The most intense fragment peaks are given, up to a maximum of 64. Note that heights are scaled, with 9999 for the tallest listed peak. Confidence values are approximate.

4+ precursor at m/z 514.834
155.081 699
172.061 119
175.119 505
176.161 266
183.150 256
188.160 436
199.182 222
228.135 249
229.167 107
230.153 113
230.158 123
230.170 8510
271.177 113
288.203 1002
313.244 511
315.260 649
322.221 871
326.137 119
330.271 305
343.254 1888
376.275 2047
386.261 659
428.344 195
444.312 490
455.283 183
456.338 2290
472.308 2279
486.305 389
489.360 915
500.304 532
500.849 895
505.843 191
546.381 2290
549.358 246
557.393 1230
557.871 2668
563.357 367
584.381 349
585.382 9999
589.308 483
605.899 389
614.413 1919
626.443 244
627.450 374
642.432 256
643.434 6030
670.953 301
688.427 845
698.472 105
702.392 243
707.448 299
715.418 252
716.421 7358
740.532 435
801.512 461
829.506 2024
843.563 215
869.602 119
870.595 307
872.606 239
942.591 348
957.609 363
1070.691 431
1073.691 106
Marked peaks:
376.275: y1 +K[+229.1629]
489.360: y2 +L
546.381: y3 +G
643.434: y4 +P
322.221: y4++
500.849: y5++ +K[+229.1629]
557.871: y6++ +N
614.413: y7++ +L
670.953: y8++ +I
343.254: b1 +[+229.1629]-L
456.338: b2 +L
585.382: b3 +E
716.421: b4 +M
829.506: b5 +I
942.591: b6 +L
707.448: b8++ +NK[+229.1629]
549.358: y6-NH3++
605.899: y7-NH3++
315.260: a1
428.344: a2
688.427: a4
801.512: a5
155.081: int PG
228.135: int LN
444.312: int NK[+229.1629]-CO
472.308: int NK[+229.1629]
698.472: int ILNK[+229.1629]
230.170: intact tag
Candidate sequences:
  [+229.1629]-LLEMILNK[+229.1629]PGLK[+229.1629], 0.99
Calculated monoisotopic mass: 2055.3098 Da; Share of listed intensity explained: 82%; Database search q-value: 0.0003; Taxon: Homo sapiens; Precursor neutral mass: 2055.307 Da; Residues whose order the peaks leave open: none

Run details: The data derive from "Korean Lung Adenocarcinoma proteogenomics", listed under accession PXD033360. Sample organism: Homo sapiens. Conditions of this sample: material: lung tissue; clinical group: never-smoker lung adenocarcinoma without EGFR or ALK alteration; extract: tryptic peptides, high-pH reversed-phase fraction, global proteome; fraction: 15. The sample was digested using trypsin. Which instrument and fragmentation? Q Exactive and HCD.